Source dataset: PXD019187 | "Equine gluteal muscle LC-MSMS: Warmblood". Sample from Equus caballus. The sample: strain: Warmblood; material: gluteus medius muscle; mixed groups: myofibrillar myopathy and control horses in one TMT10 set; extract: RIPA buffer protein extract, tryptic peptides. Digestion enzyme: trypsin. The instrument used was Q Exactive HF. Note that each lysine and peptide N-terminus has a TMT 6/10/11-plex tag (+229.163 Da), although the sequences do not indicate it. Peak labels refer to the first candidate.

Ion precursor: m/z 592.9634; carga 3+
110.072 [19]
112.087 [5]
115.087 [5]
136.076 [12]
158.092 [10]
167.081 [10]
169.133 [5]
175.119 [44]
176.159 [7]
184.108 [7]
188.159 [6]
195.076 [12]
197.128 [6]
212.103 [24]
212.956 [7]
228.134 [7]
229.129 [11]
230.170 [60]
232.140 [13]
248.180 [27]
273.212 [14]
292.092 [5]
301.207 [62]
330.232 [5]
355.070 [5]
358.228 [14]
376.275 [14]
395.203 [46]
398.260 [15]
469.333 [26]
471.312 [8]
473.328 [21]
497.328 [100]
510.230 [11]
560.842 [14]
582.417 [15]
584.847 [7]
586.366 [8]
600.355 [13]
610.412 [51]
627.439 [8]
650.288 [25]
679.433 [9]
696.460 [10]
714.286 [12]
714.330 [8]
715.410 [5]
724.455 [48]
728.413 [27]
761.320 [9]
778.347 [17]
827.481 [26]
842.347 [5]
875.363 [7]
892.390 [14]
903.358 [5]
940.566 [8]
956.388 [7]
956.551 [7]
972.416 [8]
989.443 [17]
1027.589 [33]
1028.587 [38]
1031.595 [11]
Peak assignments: 175.12 = y_1 +R, 232.14 = y_2 +G, 395.20 = y_3 +Y, 510.23 = y_4 +D, 714.29 = y_6 +GM[Oxidation], 842.35 = y_7 +Q, 956.39 = y_8 +N, 301.21 = b_1 +A, 398.26 = b_2 +P, 497.33 = b_3 +V, 610.41 = b_4 +L, 724.46 = b_5 +N, 158.09 = y_1-NH3, 650.29 = y_6-CH4SO, 778.35 = y_7-CH4SO, 892.39 = y_8-CH4SO, 989.44 = y_9-CH4SO, 273.21 = a_1, 469.33 = a_3, 582.42 = a_4, 696.46 = a_5, 169.13 = int(PV-CO), 184.11 = int(NP-CO), 197.13 = int(PV), 212.10 = int(NP), 228.13 = int(LN), 112.09 = imm. R-NH3, 136.08 = imm. Y, 230.17 = intact tag
Sequence: APVLNPNQGM[Oxidation]DYGR (99%)
Elemental formula: C73[13C]4H122N21[15N]O24S; Theoretical neutral mass: 1775.8828 Da; Precursor mass error: -8.1 ppm; Matched intensity: 62%; Bond coverage: 12 of 13; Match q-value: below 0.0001; Species: Equus caballus; Observed mass: 1775.868 Da
Likely co-fragmented peptide: QLEQVIAR, charge 2, m/z 593.36; its peaks: 471.31 = b_2, 586.37 = y_5, 600.36 = b_3, 715.41 = y_6, 728.41 = b_4, 827.48 = b_5, 940.57 = b_6